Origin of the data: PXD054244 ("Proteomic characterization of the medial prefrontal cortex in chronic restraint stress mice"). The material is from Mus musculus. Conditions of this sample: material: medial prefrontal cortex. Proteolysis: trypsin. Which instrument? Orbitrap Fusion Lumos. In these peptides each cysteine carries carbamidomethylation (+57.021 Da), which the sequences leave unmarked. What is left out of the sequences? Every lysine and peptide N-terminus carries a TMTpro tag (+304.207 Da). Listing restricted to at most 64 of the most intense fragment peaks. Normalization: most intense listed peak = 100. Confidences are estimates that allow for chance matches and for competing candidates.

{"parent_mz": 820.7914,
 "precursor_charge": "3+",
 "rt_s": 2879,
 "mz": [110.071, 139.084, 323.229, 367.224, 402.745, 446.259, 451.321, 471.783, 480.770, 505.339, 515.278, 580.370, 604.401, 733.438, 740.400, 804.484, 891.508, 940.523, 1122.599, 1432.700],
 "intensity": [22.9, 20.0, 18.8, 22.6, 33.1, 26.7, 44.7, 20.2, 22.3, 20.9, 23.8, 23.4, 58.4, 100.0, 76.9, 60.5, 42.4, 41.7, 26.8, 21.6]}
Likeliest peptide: SLVEASSSGVSVLSLCEK, almost certain
Organism: Mus musculus
Residues whose order the peaks leave open: S1-L2, S7-G9, V10-L13, S14-L15
Labelled peaks: y(1) 451.32, y(2) 580.37, y(3) 740.40, y(5) 940.52, b(2) 505.34, b(3) 604.40, b(4) 733.44, b(5) 804.48, b(6) 891.51, b(9) 1122.60